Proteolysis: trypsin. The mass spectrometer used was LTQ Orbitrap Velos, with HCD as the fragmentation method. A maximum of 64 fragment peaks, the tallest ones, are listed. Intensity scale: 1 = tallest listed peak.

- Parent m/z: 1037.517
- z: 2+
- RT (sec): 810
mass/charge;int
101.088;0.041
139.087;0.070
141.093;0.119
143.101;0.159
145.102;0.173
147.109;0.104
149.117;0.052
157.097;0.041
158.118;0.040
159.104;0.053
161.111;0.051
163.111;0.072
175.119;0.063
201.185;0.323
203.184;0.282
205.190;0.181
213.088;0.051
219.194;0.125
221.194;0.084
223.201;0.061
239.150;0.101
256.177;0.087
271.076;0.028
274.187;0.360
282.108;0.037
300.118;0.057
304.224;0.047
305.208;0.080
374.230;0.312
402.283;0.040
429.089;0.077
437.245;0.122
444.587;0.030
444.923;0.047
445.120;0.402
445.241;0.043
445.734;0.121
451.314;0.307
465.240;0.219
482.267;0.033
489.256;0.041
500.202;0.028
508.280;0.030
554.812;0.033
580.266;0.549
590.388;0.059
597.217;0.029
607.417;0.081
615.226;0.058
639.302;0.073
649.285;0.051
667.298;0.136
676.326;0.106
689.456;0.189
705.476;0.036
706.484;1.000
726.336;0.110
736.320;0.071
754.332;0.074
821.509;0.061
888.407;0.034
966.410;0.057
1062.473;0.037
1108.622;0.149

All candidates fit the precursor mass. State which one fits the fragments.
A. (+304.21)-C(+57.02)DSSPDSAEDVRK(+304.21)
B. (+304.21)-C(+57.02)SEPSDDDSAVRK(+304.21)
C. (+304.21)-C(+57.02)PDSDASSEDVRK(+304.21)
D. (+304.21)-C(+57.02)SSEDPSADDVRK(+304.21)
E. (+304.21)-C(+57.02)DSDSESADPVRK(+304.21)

Answer: A, (+304.21)-C(+57.02)DSSPDSAEDVRK(+304.21). Matched b and y fragment ions: 11 for A, 4 for B, 5 for C, 6 for D and 6 for E.

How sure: 0.99
Fragment ions:
mz,ion
213.09,internal PD
256.18,internal VR
282.11,internal SPD-H2O
300.12,internal SPD
305.21,whole tag
437.25,a1+
451.31,y1+
465.24,b1+
500.20,internal PDSAE
554.81,y7++
580.27,b2+
590.39,y2-NH3+
607.42,y2+
615.23,internal PDSAED
639.30,a3+
649.29,b3-H2O+
667.30,b3+
689.46,y3-NH3+
706.48,y3+
726.34,a4+
736.32,b4-H2O+
754.33,b4+
821.51,y4+
966.41,b6+
1108.62,y7+